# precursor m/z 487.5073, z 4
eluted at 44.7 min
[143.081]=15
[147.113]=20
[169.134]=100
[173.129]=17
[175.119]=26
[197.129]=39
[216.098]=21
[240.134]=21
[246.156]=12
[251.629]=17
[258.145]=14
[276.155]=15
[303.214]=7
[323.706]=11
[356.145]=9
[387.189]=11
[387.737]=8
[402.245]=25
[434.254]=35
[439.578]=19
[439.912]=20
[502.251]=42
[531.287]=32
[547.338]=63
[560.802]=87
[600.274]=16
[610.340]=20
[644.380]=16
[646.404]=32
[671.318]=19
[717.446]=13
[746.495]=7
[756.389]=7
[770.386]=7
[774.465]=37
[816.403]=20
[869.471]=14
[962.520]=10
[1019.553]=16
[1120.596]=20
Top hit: KQQEELLKAFETPEEK
Probability correct: 0.90
Runners-up: none found
Modifications: none
Backbone bonds with an ion: 5 of 15
Protein: Splicing factor Cactin (Cactin, Q9CS00)
Species: Mus musculus
Order not fixed by the main ion series: K1-L6, K8-T12, P13-E14
Peak labels: y(1) (147.113); b(2)-NH3 (240.134); y(4)++ (251.629); y(2)-H2O (258.145); y(2) (276.155); y(3)-H2O (387.189); y(4) (502.251); b(6) (756.389); b(7) (869.471)

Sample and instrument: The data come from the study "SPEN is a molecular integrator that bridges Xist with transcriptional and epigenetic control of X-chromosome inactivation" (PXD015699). Source organism: Mus musculus. The sample: material: nuclear extract; extract: GFP-trap immunoprecipitate. The sample was digested using trypsin. Fragmentation: HCD; instrument: Q Exactive HF-X.